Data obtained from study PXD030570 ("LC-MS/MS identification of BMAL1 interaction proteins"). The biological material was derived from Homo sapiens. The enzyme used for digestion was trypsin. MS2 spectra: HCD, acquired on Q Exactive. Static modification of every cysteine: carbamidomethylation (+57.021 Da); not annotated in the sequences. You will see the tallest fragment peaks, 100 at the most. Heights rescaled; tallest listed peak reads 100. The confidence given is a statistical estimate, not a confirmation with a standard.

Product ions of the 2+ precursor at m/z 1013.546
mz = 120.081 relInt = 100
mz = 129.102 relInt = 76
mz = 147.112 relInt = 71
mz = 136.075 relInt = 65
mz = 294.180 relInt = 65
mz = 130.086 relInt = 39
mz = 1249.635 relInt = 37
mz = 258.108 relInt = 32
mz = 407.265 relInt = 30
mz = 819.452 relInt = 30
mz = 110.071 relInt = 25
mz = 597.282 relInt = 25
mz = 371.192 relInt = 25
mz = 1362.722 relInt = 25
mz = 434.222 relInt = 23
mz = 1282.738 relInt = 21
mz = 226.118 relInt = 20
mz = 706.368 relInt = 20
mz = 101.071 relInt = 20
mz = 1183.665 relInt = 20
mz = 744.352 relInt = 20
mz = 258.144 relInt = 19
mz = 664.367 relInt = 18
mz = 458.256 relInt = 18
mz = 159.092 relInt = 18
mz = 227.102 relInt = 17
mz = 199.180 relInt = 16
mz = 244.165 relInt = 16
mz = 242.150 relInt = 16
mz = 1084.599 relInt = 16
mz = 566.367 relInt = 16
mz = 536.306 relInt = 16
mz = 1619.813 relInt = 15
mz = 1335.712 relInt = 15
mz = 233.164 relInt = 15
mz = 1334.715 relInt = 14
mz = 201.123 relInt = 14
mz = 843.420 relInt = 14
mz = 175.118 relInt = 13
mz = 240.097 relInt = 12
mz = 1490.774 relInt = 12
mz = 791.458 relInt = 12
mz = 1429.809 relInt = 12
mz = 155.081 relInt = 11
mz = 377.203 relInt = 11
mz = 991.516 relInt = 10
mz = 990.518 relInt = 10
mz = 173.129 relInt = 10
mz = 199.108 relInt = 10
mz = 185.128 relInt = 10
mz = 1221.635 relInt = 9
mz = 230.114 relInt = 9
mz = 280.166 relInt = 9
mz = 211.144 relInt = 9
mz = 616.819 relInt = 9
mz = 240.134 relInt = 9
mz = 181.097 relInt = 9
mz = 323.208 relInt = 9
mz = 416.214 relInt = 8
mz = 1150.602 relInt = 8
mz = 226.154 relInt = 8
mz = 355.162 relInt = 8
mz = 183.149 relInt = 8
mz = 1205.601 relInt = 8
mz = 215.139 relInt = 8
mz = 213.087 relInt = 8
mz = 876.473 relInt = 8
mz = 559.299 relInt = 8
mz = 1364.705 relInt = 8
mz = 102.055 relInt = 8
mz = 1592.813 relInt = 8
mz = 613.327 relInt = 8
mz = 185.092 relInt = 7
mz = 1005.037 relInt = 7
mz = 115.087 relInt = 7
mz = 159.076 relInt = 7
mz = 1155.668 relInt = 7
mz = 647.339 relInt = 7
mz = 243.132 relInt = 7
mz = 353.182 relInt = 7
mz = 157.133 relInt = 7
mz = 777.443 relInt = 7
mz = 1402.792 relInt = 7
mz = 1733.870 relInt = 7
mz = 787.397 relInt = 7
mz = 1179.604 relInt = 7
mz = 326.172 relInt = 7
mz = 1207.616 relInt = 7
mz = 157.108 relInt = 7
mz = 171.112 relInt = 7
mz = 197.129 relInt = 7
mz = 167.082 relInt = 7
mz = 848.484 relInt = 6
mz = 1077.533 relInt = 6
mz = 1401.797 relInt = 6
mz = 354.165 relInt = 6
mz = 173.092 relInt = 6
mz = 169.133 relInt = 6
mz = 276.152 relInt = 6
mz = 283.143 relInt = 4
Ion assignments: {"y1 +K": 147.112, "y2 +E": 276.152, "y3 +T": 377.203, "y4 +G": 434.222, "y5 +Y": 597.282, "y6 +F": 744.352, "y7 +V": 843.420, "b7": 787.397, "b10 +LLA": 1084.599, "b11 +V": 1183.665, "b12 +V": 1282.738, "b13 +F": 1429.809, "y1-H2O": 129.102, "y1-NH3": 130.086, "y2-H2O": 258.144, "y4-H2O": 416.214, "a2": 199.180, "a11": 1155.668, "a13": 1401.797, "parent-NH3++": 1005.037, "imm E": 102.055, "imm F": 120.081, "imm Y": 136.075, "a13 M+1": 1402.792}
First choice: IISSDRDLLAVVFYGTEK
Estimated probability: 98%
Calculated mass: 2025.0783 Da; Share of listed intensity explained: 39%; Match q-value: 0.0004; Protein match: X-ray repair cross-complementing protein 6 (XRCC6, P12956); Species: Homo sapiens; Observed mass: 2025.077 Da; Stretches of unproven order: I1-D7, L8-A10